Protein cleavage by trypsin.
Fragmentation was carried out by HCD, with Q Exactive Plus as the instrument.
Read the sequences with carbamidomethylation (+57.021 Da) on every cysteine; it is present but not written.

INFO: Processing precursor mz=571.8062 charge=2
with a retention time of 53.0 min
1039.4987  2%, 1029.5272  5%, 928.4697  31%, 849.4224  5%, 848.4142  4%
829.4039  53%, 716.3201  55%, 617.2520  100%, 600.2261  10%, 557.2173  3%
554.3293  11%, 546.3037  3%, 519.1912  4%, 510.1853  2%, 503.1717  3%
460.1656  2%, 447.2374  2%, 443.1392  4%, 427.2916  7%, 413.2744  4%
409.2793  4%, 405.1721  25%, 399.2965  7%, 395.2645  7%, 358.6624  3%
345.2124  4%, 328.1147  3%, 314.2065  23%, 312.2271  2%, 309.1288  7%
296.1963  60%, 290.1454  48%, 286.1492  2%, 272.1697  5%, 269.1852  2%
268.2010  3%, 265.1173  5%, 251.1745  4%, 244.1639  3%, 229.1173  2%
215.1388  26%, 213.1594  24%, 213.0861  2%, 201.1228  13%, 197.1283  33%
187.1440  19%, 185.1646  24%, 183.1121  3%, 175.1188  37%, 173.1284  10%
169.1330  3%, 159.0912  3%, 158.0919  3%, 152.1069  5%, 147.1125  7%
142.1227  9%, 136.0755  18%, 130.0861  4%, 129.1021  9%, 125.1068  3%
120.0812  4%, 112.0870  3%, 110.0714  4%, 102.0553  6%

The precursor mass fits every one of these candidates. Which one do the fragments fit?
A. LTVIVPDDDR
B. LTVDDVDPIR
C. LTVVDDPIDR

Choice A, LTVIVPDDDR.

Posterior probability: 99%
Explained peaks:
mz,ion
617.2520,y5
296.1963,b3-18
716.3201,y6
829.4039,y7
290.1454,y2
175.1188,y1
197.1283,b2-18
928.4697,y8
215.1388,b2
405.1721,y3
213.1594,int(VI)
185.1646,int(VI-28)
314.2065,b3
187.1440,a2
201.1228,int(TV)
173.1284,int(TV-28)
600.2261,y5-17
427.2916,b4
309.1288,y5^2+
399.2965,a4
1029.5272,y9
413.2744,int(TVIV)
443.1392,int(PDDD)
409.2793,b4-18
503.1717,y4-17
158.0919,y1-17
183.1121,int(TV-18)
112.0870,immonium R-17
358.6624,y6^2+
328.1147,int(PDD)
312.2271,int(VIV)
213.0861,int(PD)